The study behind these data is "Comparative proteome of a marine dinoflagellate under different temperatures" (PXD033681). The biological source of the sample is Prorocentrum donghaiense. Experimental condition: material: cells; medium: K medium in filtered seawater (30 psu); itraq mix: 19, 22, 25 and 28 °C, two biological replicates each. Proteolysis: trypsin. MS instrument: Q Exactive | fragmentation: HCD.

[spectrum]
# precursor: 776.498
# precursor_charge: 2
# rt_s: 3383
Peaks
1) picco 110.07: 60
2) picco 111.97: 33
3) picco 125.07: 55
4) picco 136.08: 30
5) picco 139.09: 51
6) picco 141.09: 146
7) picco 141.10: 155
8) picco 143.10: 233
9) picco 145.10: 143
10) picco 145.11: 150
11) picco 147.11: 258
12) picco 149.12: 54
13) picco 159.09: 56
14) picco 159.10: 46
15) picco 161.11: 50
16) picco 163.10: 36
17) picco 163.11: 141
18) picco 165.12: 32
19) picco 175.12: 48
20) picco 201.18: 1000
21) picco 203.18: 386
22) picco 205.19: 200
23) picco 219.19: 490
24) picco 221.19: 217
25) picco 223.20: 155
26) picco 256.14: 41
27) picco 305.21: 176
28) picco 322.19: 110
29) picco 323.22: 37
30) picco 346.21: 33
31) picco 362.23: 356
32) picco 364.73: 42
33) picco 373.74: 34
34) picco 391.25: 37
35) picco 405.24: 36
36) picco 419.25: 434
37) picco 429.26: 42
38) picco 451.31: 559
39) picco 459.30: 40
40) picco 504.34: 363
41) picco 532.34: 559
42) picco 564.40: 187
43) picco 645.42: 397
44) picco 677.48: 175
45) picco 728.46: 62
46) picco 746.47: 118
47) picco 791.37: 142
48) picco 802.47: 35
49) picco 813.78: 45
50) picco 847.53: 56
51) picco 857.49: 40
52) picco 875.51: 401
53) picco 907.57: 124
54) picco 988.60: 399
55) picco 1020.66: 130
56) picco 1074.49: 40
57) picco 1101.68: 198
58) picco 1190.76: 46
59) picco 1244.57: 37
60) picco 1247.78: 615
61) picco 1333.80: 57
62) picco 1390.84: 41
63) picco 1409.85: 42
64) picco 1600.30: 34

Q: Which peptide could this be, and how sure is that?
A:
1. [iTRAQ8plex]-GGILTELLK[iTRAQ8plex] (prob. 99%)

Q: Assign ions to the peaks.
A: y1 at 451.31, y2 at 564.40, y3 at 677.48, y5 at 907.57, y6 at 1020.66, y8 at 1190.76, b1 at 362.23, b2 at 419.25, b3 at 532.34, b4 at 645.42, b5 at 746.47, b6 at 875.51, b7 at 988.60, b8 at 1101.68, b5-H2O at 728.46, b6-H2O at 857.49, a2 at 391.25, a3 at 504.34, intact tag at 305.21

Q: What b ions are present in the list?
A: b1, b2, b3, b4, b5, b6, b7 and b8.

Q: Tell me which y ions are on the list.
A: y1, y2, y3, y5, y6 and y8.

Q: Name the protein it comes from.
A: ATP synthase subunit alpha (PCOR1329_LOCUS52750, A0ABN9UY11, Prorocentrum cordatum), residues 481 to 489 (not unique: other genes encoding it, 2).